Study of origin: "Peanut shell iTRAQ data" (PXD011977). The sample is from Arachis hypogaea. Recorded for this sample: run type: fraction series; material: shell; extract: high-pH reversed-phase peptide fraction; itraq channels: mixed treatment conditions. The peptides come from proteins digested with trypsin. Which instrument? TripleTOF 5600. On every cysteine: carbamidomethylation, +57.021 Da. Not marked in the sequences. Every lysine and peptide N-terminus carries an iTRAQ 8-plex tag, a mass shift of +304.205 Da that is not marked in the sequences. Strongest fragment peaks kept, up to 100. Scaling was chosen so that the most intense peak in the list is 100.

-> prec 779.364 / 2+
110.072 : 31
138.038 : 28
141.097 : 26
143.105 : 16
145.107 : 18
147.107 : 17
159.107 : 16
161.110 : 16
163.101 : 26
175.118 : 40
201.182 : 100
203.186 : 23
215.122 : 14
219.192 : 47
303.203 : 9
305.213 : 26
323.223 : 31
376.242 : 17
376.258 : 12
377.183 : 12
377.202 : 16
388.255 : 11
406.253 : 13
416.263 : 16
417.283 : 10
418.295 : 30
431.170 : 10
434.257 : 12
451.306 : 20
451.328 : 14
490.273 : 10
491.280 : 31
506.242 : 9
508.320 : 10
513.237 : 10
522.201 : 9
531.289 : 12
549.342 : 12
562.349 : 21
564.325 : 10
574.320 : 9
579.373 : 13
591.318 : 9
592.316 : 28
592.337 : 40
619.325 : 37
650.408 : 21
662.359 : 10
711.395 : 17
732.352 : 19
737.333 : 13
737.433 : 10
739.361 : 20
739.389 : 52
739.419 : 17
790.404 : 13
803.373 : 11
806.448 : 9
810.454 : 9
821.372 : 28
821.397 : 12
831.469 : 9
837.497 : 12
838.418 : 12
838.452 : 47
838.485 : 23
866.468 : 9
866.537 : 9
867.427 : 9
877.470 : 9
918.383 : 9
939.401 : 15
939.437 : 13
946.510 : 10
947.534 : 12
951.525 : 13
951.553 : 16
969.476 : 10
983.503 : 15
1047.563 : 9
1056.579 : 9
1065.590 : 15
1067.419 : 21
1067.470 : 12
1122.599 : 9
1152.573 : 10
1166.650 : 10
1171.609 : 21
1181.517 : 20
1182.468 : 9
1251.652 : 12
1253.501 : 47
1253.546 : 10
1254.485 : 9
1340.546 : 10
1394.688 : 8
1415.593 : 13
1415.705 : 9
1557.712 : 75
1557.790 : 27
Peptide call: ADMDSDLEMAR - highly likely
Calculated mass: 1556.7117 Da; Intensity explained: 19%; Backbone bonds with an ion: 7 of 10; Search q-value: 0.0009; Order not fixed by the main ion series: M3-D4, S5-D6, M9-A10
Ion assignments:
175.118	y1
305.213	tag ion
377.202	y3
491.280	b2
506.242	y4
619.325	y5
737.333	b4
803.373	y7-H2O
821.372	y7
918.383	y8-H2O
939.401	b6
1067.470	y9
1181.517	b8
1182.468	y10
1557.712	prec